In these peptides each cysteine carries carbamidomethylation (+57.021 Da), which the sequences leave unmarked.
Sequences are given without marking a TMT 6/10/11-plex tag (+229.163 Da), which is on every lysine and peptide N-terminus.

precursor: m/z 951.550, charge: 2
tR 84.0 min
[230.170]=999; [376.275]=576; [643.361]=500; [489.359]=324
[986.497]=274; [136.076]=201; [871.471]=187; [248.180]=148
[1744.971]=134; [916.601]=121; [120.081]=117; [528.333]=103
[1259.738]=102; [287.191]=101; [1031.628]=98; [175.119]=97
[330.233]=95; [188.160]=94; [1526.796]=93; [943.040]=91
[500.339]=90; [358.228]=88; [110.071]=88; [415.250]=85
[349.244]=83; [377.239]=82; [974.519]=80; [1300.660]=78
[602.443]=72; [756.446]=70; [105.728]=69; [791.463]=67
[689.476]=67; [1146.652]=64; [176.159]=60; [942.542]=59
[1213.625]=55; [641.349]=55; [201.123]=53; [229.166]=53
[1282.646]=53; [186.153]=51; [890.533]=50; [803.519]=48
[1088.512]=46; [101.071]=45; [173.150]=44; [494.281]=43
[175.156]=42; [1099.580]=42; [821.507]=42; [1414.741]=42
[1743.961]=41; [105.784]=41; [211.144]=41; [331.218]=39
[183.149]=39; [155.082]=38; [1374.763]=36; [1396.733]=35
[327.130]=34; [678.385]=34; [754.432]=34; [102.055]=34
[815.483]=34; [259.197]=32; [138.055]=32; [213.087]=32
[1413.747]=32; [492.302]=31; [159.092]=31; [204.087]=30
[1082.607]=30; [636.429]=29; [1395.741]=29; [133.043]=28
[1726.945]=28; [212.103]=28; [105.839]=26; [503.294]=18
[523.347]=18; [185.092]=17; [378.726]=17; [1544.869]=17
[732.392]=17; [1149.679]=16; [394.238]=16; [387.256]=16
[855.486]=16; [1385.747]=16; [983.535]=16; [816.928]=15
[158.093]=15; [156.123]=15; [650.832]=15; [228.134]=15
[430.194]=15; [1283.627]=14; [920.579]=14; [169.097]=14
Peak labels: 376.275 is y1 +K, 489.359 is y2 +L, 602.443 is y3 +I, 689.476 is y4 +S, 803.519 is y5 +N, 916.601 is y6 +L, 1031.628 is y7 +D, 1146.652 is y8 +D, 1259.738 is y9 +I, 1374.763 is y10 +D, 1544.869 is y12 +GL, 287.191 is b1 +G, 358.228 is b2 +A, 415.250 is b3 +G, 528.333 is b4 +L, 643.361 is b5 +D, 756.446 is b6 +I, 871.471 is b7 +D, 986.497 is b8 +D, 1099.580 is b9 +L, 1213.625 is b10 +N, 1300.660 is b11 +S, 1413.747 is b12 +I, 1282.646 is b11-H2O, 1283.627 is b11-NH3, 1395.741 is b12-H2O, 259.197 is a1, 330.233 is a2, 387.256 is a3, 500.339 is a4, 1385.747 is a12, 942.542 is prec-H2O++, 943.040 is prec-NH3++, 201.123 is SI internal, 228.134 is LN internal, 430.194 is DLNS internal, 230.170 is whole tag, 1396.733 is b12-H2O iso1, 1414.741 is b12 iso1
Rank 1: GAGLDIDDLNSILK
Chance of being right: 99%
PTMs: only the fixed ones
Chemical formula: C78[13C]8H146N18[15N]2O27
Measured neutral mass: 1901.085 Da

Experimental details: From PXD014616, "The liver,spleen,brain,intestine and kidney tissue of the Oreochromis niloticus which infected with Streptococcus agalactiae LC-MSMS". The sample under study is from Oreochromis niloticus niloticus. Sample details: fraction: 10. Digestion: trypsin. Instrument: Q Exactive, HCD.